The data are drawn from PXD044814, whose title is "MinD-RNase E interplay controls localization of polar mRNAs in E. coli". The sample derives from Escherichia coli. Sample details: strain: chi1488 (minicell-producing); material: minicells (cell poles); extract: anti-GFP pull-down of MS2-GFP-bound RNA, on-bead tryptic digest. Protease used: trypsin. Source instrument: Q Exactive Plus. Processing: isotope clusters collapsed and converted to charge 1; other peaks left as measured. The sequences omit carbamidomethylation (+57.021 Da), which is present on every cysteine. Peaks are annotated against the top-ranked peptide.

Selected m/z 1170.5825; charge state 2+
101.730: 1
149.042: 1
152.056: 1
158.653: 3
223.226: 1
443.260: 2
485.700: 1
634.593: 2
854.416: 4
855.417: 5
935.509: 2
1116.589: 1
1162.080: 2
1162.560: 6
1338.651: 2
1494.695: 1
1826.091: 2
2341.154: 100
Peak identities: 443.260 [b5], 854.416 [y7], 855.417 [y15^2], 1116.589 [b12], 1162.080 [precursor-17^2]
Possible sequences:
1. GKGTVSTESGVLNQQPYGFNTR, 60%